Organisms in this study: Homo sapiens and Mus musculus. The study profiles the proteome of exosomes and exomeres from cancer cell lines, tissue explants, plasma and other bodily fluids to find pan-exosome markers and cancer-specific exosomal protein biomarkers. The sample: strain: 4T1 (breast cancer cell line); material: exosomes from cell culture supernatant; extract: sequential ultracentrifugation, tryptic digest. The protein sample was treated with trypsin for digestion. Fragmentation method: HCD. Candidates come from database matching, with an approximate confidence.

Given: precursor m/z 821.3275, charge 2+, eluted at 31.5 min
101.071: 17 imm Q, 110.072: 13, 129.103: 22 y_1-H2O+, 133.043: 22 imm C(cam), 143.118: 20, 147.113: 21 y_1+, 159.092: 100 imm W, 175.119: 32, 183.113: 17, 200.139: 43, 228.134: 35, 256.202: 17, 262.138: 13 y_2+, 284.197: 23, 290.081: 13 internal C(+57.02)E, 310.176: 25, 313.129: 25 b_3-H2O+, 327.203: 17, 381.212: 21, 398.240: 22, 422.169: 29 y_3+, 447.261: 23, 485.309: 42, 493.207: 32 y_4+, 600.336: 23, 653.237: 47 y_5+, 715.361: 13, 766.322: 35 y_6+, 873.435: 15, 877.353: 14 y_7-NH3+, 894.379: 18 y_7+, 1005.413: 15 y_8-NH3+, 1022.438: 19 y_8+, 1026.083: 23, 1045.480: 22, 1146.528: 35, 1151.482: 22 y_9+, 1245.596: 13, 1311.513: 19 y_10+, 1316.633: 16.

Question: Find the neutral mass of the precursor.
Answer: 1640.640 Da = 2 × (m/z − 1.00728).

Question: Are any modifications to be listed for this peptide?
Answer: Yes. Present: carbamidomethylation on C4, carbamidomethylation on C9 and carbamidomethylation on C11.

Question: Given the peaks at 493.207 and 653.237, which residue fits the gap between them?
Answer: The difference is 160.030, which corresponds to cysteine (C) with carbamidomethylation, residue mass 160.031.

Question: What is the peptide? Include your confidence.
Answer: GSWC(+57.02)EQQLC(+57.02)AC(+57.02)DK [0.99]